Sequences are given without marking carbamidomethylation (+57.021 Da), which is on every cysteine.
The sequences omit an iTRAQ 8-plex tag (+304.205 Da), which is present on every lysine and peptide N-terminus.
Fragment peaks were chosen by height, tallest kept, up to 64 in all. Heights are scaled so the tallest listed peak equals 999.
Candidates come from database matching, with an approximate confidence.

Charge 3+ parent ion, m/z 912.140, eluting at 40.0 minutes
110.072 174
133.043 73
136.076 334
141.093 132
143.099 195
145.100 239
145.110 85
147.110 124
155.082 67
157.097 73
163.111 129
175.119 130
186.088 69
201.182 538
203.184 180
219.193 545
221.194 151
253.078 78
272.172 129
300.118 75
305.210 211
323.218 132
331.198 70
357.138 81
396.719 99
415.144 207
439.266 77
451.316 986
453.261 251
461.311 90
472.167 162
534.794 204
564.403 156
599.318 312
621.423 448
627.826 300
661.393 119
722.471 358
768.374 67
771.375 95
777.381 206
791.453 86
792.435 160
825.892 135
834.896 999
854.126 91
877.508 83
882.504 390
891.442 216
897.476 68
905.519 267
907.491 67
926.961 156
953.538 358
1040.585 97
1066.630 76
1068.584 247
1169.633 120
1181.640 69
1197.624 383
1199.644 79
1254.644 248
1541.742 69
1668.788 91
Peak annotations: 451.316 y1; 564.403 y2; 621.423 y3; 722.471 y4; 882.504 y5; 953.538 y6; 1066.630 y7; 1181.640 y8; 461.311 b1; 661.393 b3; 331.198 b3^2+; 792.435 b4; 396.719 b4^2+; 905.519 b5; 453.261 b5^2+; 1068.584 b6; 534.794 b6^2+; 1197.624 b7; 599.318 b7^2+; 1254.644 b8; 627.826 b8^2+; 777.381 b11^2+; 1668.788 b12; 834.896 b12^2+; 891.442 b13^2+; 926.961 b14^2+; 768.374 b11-H2O^2+; 825.892 b12-H2O^2+; 1040.585 a6; 1169.633 a7; 155.082 internal-GP; 300.118 internal-PSD; 357.138 internal-GPSD; 415.144 internal-PSDD; 133.043 imm C(cam); 136.076 imm Y; 305.210 whole tag
Plausible peptides:
* RAEMLYEGPSDDLACTGIK (99%)
Mods: only the fixed ones; Calculated monoisotopic mass: 2733.3927 Da; Explained intensity: 69%; Bonds covered: 15 of 18; Precursor neutral mass: 2733.398 Da; Termini: one end was not made by the enzyme

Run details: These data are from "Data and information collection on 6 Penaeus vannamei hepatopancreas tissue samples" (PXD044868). The analysed material came from Penaeus vannamei. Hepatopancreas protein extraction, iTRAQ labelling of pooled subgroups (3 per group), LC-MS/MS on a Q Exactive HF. Experimental condition: material: hepatopancreas; treatment: white spot syndrome virus infection; time: 12 h post infection. Digestion protease: trypsin. Data were collected on Q Exactive HF.